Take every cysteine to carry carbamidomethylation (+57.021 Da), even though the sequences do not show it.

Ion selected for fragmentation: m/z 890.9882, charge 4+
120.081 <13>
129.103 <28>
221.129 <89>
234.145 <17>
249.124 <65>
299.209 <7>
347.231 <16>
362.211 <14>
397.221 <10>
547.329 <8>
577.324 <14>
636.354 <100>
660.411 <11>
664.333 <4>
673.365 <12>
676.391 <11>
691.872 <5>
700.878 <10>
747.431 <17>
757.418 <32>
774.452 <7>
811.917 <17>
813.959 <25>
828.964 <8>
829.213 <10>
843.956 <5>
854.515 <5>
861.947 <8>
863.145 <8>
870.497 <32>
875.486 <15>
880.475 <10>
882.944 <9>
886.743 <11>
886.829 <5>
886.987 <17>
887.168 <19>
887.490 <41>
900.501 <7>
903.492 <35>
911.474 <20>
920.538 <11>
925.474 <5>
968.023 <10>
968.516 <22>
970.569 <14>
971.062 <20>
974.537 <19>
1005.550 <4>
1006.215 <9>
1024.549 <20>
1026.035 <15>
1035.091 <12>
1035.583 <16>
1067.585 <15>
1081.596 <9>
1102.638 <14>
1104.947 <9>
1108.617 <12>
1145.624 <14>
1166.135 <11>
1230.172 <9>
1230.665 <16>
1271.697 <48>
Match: TFLGKLNEAKQDFETVLLLEPGNKQAVTELSK (prob. 99%)
Chemical formula: C160H262N40O51
Calculated mass: 3559.9138 Da
Precursor error: +2.8 ppm
Matched intensity: 83%
From protein: RNA polymerase II-associated protein 3 (RPAP3, Q9H6T3)
Location: 361-392
Taxon: Homo sapiens
Precursor neutral mass: 3559.924 Da
Order not shown by the fragments: T1-F2, G4-K5, P21-K24, T28-E29, S31-K32
Fragment assignments:
y2: 234.145
y3: 347.231
y5: 577.324
y6: 676.391
y7: 747.431
y8: 875.486
y12: 1271.697
y12^2: 636.354
y13^2: 700.878
y14^2: 757.418
y15^2: 813.959
y16^2: 870.497
y18^2: 970.569
y19^2: 1035.091
y20^2: 1108.617
y21^2: 1166.135
y22^2: 1230.172
y23^3: 863.145
y24^3: 886.829
y27^3: 1005.550
y30^3: 1104.947
y30^4: 828.964
b2: 249.124
b3: 362.211
b5: 547.329
b6: 660.411
b7: 774.452
b8: 903.492
b9: 974.537
b10: 1102.638
b12^2: 673.365
b15^2: 861.947
b16^2: 911.474
b17^2: 968.023
b18^2: 1024.549
b20^2: 1145.624
y1-H2O: 129.103
y13-H2O^2: 691.872
a2: 221.129
prec-NH3^4: 886.743
internal LGK: 299.209
internal PGNK: 397.221
immonium F: 120.081
y30^4 13C: 829.213
prec-NH3^4 13C: 886.987
b17^2 13C: 968.516
y18^2 13C: 971.062
y22^2 13C: 1230.665

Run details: The sample originates from Homo sapiens. The digesting enzyme was trypsin. Spectra were acquired by HCD fragmentation.